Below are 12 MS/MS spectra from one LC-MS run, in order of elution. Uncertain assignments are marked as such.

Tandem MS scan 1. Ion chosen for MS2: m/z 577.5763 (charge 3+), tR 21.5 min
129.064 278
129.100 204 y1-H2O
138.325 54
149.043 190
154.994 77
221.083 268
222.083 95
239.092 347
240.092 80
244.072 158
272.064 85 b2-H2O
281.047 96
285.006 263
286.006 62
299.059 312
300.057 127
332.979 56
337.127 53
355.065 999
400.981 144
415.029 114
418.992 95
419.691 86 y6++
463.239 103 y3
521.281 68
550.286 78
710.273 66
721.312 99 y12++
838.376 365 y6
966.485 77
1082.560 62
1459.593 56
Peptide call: EC(cam)SSDDAKPYDC(cam)RK 90%
Elemental formula: C68H107N21O28S2; Precursor error: +2.0 ppm; Intensity explained: 18%

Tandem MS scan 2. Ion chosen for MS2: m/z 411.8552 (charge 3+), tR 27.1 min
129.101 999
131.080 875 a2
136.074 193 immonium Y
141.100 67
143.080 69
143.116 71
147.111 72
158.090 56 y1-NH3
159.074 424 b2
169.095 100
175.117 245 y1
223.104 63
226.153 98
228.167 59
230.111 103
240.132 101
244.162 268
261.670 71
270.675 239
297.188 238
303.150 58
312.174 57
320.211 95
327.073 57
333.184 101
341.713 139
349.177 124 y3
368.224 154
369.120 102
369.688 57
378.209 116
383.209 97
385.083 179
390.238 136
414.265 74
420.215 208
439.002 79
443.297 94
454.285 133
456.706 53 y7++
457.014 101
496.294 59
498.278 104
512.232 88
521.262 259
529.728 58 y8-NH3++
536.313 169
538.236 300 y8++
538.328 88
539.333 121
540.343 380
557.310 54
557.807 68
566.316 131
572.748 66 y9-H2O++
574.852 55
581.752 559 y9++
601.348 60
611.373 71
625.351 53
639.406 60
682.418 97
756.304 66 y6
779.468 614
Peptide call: ASYRDEYSSR 99%
Elemental formula: C51H76N16O20; Precursor error: +1.3 ppm; Intensity explained: 30%

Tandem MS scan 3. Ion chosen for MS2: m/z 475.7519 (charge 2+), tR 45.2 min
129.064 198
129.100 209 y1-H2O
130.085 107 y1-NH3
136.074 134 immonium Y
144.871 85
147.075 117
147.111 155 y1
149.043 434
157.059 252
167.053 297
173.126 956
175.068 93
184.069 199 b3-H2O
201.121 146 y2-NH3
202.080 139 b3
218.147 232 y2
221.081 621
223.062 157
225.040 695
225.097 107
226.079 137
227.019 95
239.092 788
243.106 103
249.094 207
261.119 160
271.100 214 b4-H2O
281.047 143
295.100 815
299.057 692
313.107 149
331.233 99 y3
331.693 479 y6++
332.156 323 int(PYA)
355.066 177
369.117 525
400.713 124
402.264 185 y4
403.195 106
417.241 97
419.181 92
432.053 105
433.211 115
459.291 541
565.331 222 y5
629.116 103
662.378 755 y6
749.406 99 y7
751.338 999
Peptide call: GGSSPYAIAK 99%
Elemental formula: C42H67N11O14; Precursor error: +2.5 ppm; Intensity explained: 26%

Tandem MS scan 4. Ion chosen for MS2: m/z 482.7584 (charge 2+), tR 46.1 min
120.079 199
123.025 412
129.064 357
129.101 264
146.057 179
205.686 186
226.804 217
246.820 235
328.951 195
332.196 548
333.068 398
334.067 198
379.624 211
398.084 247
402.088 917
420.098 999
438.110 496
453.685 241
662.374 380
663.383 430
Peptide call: no confident match

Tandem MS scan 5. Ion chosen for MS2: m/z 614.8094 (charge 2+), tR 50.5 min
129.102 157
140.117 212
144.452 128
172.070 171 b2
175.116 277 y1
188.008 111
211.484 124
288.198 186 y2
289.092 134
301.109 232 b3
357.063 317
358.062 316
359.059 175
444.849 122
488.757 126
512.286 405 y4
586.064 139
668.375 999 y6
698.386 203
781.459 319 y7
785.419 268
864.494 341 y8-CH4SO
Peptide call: NGEM(ox)LGVSHLR 99%
Elemental formula: C50H85N17O17S; Precursor error: +1.0 ppm; Intensity explained: 54%

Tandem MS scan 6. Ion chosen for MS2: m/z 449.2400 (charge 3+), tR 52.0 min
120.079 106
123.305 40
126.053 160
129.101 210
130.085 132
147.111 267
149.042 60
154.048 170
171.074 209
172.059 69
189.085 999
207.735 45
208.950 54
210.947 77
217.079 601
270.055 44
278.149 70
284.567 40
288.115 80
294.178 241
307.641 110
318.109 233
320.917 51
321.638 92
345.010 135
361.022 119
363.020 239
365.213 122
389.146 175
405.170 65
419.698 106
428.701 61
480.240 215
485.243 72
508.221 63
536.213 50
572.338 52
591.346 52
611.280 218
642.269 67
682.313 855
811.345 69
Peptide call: no confident match

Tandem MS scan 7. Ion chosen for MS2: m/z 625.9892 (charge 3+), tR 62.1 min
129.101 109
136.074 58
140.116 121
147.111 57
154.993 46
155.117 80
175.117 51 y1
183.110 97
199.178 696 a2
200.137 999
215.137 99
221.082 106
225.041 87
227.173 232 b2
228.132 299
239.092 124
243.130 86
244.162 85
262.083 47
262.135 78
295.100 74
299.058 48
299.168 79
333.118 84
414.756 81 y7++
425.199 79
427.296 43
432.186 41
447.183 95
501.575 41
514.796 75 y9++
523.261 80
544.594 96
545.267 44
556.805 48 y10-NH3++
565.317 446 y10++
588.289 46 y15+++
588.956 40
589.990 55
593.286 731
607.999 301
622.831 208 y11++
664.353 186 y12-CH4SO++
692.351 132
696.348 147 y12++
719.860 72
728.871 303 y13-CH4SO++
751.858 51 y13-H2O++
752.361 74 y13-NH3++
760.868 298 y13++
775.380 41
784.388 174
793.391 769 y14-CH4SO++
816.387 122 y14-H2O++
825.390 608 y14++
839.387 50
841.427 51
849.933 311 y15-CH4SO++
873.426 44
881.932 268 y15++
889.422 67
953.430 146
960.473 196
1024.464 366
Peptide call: ILEEM(ox)DTAEKALQRGR 99%
Elemental formula: C77H134N24O28S; Precursor error: -3.3 ppm; Intensity explained: 46%

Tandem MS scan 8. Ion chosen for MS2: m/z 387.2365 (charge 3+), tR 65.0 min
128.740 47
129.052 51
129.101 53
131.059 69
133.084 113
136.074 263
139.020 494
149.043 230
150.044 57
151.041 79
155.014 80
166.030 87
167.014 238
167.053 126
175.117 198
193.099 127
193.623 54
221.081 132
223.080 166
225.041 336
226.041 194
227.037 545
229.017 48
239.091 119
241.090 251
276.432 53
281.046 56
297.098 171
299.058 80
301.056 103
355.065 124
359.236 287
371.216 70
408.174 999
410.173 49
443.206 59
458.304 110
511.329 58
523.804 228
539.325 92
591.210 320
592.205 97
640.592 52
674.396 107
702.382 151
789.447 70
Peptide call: no confident match

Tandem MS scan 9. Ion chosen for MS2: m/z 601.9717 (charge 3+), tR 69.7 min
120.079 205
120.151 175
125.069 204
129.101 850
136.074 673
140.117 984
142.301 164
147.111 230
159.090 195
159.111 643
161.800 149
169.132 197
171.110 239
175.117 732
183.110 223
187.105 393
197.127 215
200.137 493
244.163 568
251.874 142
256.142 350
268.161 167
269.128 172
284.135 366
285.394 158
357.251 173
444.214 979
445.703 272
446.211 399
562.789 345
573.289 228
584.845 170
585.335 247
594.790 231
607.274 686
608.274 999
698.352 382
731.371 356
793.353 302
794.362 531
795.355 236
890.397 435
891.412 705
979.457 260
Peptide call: none found

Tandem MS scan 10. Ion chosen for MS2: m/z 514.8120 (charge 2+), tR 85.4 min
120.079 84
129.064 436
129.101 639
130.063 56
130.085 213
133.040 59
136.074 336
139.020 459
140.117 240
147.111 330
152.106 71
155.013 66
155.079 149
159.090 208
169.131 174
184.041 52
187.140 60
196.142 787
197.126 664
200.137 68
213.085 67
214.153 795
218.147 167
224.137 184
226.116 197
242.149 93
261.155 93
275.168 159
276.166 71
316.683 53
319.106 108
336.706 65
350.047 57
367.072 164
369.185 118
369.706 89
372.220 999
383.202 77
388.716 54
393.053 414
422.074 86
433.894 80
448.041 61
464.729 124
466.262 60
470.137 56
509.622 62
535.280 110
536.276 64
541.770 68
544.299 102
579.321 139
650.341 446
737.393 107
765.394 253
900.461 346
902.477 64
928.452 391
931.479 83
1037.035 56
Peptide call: no peptide assigned

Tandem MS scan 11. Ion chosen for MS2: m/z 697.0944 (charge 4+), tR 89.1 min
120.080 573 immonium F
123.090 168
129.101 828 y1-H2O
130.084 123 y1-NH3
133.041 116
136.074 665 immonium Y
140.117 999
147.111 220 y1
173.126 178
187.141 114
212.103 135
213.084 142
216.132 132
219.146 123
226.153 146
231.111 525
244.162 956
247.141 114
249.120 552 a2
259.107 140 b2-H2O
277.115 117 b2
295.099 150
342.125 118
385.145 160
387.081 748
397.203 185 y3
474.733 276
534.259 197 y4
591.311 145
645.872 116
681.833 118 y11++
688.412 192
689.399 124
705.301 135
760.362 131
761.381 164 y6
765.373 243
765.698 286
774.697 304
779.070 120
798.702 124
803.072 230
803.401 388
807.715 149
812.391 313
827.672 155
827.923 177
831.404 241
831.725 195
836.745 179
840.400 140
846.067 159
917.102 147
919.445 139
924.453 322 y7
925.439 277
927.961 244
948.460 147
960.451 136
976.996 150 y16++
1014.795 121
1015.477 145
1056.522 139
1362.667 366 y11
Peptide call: EFGNGTAGVVFSKEPNNLYNLHSYK 90%
Elemental formula: C126H185N33O39; Precursor error: -0.8 ppm; Intensity explained: 30%

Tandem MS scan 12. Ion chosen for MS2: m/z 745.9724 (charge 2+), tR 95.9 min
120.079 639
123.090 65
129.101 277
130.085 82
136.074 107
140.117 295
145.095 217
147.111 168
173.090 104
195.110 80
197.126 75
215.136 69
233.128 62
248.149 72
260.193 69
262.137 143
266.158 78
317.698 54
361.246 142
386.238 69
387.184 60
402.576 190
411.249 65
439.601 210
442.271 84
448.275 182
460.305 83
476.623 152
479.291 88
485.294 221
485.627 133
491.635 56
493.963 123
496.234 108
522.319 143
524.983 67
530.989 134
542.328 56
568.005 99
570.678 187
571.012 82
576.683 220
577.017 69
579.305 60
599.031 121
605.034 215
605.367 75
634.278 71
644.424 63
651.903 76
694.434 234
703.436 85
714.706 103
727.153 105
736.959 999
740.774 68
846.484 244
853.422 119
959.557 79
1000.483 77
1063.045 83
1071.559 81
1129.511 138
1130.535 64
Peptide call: unknown

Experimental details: RNA-centric pull-down of plant proteins with RNA fragment baits; proteomic LC-MS/MS on an Orbitrap Exploris 480. Sample details: organism: Nicotiana benthamiana. The protein sample was treated with trypsin for digestion. MS2 spectra: HCD, acquired on Orbitrap Exploris 480.